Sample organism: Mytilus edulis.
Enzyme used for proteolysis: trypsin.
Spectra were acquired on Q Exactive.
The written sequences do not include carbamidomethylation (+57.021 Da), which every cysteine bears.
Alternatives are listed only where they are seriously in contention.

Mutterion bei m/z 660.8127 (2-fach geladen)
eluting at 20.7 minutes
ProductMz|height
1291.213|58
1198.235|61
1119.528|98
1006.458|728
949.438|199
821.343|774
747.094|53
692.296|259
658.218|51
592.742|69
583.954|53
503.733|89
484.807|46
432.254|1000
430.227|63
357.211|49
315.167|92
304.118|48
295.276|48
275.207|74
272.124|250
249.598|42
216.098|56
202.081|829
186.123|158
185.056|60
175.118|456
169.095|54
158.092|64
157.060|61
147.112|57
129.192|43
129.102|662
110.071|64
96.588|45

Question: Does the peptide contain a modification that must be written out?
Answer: The answer is no.

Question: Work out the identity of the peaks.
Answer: 175.118 is y1+ | 692.296 is y5+ | 821.343 is y6+ | 949.438 is y7+ | 1006.458 is y8+ | 503.733 is y8++ | 202.081 is b2+ | 315.167 is b3+ | 158.092 is y1-NH3+ | 185.056 is b2-NH3+ | 186.123 is int(GK)

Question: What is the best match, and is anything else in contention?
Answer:
1. SNLGKEEEMQR [99%]

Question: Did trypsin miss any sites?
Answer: The enzyme failed to cut after K5, giving a count of 1.

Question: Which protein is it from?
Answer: SLK (MEDL_49682, A0A8S3U181), residues 1057 to 1067.